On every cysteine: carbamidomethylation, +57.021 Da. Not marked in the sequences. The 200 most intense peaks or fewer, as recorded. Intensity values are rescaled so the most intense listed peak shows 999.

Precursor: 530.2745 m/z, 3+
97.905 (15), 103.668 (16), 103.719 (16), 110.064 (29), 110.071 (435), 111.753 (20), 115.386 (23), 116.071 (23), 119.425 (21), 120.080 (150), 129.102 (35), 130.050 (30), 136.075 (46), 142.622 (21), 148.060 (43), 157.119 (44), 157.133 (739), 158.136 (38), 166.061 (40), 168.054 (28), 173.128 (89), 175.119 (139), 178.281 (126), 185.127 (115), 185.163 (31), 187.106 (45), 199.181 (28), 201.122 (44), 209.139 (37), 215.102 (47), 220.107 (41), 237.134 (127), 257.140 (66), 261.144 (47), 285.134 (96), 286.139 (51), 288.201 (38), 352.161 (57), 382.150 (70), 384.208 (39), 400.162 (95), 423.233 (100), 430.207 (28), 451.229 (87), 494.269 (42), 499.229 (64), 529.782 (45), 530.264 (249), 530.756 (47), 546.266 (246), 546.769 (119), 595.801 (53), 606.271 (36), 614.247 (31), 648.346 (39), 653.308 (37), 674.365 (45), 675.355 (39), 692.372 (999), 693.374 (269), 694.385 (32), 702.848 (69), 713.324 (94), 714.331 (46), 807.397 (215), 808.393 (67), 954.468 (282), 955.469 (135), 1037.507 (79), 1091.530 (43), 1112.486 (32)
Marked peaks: y(1) +R = 175.119, y(4) +TAF = 494.269, y(6) +PT = 692.372, y(7) +D = 807.397, y(8) +F = 954.468, y(9) +H = 1091.530, y(9)^2 = 546.266, y(10)^2 +V = 595.801, y(11)^2 +D = 653.308, y(12)^2 +V = 702.848, b(2) +AI = 185.127, y(6)-18 = 674.365, a(2) = 157.133, int. VD-28 = 187.106, int. VH-28 = 209.139, int. VD = 215.102, int. VH = 237.134, int. HF-28 = 257.140, int. HF = 285.134, int. DVH = 352.161, int. HFD = 400.162, int. VDVH = 451.229, int. DVHF = 499.229, Imm-H = 110.071, Imm-F = 120.080, a(2)+i = 158.136, y(9)^2+i = 546.769, y(6)+i = 693.374, y(8)+i = 955.469
Rank 1: AIVDVHFDPTTAFR (confidence 98%)
PTMs: none
Calculated monoisotopic mass: 1587.8045 Da
Matched intensity: 71%
Residues whose order the peaks leave open: A1-I2, P9-T10, T11-F13

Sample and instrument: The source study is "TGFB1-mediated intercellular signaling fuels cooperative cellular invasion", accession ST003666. Organism: Homo sapiens. Conditions of this sample: material: conditioned medium; strain: leader subpopulation. The proteins had been digested by trypsin. The measurements used Thermo Orbitrap Fusion Lumos Tribrid as the mass spectrometer and HCD for fragmentation.